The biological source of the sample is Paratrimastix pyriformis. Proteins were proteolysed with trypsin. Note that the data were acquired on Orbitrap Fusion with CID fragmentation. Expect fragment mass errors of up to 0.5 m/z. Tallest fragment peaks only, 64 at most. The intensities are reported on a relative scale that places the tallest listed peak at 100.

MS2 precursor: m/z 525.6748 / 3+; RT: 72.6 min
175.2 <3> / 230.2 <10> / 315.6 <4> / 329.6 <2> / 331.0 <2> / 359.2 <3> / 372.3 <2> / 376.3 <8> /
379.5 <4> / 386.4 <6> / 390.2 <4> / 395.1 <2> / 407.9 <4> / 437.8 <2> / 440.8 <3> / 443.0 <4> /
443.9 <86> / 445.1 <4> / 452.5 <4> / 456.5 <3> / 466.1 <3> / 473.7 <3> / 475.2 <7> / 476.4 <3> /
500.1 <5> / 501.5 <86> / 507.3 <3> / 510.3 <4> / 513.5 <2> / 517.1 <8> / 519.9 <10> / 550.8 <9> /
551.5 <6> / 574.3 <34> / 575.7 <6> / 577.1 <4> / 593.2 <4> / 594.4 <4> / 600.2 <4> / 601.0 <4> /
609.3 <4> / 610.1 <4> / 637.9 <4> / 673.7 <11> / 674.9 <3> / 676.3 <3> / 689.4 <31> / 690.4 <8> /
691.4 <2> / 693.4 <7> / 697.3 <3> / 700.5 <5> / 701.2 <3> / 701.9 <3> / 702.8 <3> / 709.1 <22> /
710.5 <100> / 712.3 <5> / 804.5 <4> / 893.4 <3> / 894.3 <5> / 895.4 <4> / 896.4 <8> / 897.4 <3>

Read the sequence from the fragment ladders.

Given a precursor m/z of 525.6748 and a charge of 3+, the neutral mass equals 1574.003 Da.

Reading the y ions from the C-terminus, with water plus a proton (19.018) as the start:
y1 376.3: +357.3 = K(+229.16)
y2 475.2: +98.9 = V
y3 574.3: +99.1 = V
y4 689.4: +115.1 = D
y5 804.5: +115.1 = D
Difference between MH+ and the last y ion: 770.5 = an unread stretch

So far the sequence reads <770.5>DDVVK(tmt), with masses in place of the unread parts.

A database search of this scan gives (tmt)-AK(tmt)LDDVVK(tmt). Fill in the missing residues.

Gap 770.5 -> (tmt)-AK(tmt)L (770.542)
Its calculated mass is 1574.001 Da, and the precursor gives 1574.003.

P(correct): 0.99
Assigned peaks: {"376.3": "y(1)", "443.9": "b(4)²⁺", "475.2": "y(2)", "476.4": "y(2) iso1", "501.5": "b(5)²⁺", "519.9": "prec-H2O³⁺", "550.8": "b(6)²⁺", "574.3": "y(3)", "637.9": "y(7)²⁺", "689.4": "y(4)", "690.4": "y(4) iso1", "804.5": "y(5)"}